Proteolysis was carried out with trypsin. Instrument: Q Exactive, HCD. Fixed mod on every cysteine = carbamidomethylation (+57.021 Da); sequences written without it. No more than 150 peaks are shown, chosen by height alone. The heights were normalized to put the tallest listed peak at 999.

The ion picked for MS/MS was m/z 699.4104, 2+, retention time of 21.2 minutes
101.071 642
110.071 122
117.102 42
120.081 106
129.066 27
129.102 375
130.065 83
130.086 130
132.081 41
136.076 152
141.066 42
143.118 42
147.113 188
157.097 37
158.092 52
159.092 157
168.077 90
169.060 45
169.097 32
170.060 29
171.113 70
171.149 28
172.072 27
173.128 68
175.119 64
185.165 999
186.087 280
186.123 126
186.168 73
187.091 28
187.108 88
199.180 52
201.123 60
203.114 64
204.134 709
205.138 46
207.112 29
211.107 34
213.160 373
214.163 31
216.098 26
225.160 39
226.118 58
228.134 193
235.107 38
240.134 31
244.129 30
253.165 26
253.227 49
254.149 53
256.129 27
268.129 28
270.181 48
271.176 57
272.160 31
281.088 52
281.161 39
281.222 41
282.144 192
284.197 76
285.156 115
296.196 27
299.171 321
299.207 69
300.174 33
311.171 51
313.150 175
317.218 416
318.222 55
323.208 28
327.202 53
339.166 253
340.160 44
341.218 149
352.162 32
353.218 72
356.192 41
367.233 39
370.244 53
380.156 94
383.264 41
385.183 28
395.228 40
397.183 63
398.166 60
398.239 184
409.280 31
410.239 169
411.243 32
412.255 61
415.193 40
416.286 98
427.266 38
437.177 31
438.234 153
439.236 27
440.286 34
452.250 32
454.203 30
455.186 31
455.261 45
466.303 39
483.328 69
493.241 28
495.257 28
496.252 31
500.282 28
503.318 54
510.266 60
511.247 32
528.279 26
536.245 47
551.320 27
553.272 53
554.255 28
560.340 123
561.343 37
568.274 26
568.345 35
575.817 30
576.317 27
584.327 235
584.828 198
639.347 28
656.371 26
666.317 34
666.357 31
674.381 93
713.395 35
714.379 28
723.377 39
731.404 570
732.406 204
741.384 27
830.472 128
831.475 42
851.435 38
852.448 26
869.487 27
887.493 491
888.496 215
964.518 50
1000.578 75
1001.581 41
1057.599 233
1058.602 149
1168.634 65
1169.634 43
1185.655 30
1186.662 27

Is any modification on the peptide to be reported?
Nope.

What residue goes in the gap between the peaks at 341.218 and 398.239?
The match is glycine (G): gap 57.021, residue mass 57.021.

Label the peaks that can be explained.
147.113 y1 +K
204.134 y2 +G
317.218 y3 +I
416.286 y4 +V
503.318 y5 +S
560.340 y6 +G
674.381 y7 +N
731.404 y8 +G
830.472 y9 +V
887.493 y10 +G
1000.578 y11 +L
1057.599 y12 +G
1185.655 y13 +Q
213.160 b2 +LV
341.218 b3 +Q
398.239 b4 +G
568.345 b6 +LG
129.102 y1-H2O
130.086 y1-NH3
186.123 y2-H2O
187.108 y2-NH3
299.207 y3-H2O
656.371 y7-H2O
713.395 y8-H2O
714.379 y8-NH3
869.487 y10-H2O
1168.634 y13-NH3
584.327 y13-H2O²⁺
323.208 b3-H2O
551.320 b6-NH3
964.518 b11-H2O
185.165 a2
370.244 a4
143.118 internal GL-CO
157.097 internal GV
158.092 internal QG-CO
171.113 internal GL
172.072 internal GN
186.087 internal QG
226.118 internal GSV-H2O
228.134 internal VQ
244.129 internal GSV
270.181 internal LGV
285.156 internal VQG
299.171 internal QGL
327.202 internal GLGV
356.192 internal QGLG
101.071 Imm-Q
186.168 a2 iso1
187.091 internal QG iso1
205.138 y2 iso1
214.163 b2 iso1
300.174 internal QGL iso1
318.222 y3 iso1
561.343 y6 iso1
584.828 y13-H2O²⁺ iso1
732.406 y8 iso1
831.475 y9 iso1
888.496 y10 iso1
1001.581 y11 iso1
1058.602 y12 iso1
1169.634 y13-NH3 iso1
1186.662 y13 iso1

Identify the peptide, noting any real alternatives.
LVQGLGVGNGSVIGK
Match confidence: firm

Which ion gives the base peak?
Peak m/z 185.165 -> a2: the first 2 residues (LV), charge 1+, minus CO.

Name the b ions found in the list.
b2, b3, b4 and b6.